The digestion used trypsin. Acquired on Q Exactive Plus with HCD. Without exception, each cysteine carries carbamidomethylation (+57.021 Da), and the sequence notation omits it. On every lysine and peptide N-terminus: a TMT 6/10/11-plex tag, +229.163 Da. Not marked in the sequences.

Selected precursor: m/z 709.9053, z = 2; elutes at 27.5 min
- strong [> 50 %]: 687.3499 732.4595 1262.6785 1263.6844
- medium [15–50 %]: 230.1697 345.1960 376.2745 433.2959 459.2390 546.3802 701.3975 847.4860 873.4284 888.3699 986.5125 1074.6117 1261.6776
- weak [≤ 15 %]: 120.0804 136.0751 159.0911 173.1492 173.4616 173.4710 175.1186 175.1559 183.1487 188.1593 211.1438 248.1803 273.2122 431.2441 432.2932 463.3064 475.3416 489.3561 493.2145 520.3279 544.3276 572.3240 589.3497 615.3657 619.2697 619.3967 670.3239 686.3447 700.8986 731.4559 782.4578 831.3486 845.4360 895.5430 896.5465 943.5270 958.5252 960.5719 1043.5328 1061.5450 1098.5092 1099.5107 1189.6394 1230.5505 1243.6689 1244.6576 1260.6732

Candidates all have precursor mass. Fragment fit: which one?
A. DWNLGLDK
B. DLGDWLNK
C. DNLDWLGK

Choice C, DNLDWLGK.

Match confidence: confident, 99%
Assigned peaks: {"Imm-W": 159.0911, "intact tag": 230.1697, "b1": 345.1960, "y1": 376.2745, "a2": 431.2441, "y2": 433.2959, "b2": 459.2390, "a3": 544.3276, "y3": 546.3802, "b3": 572.3240, "b4-NH3": 670.3239, "b4": 687.3499, "parent-H2O 2+": 700.8986, "parent-NH3 2+": 701.3975, "y4": 732.4595, "a5": 845.4360, "y5": 847.4860, "b5": 873.4284, "y6": 960.5719, "b6": 986.5125, "b7": 1043.5328, "y7": 1074.6117}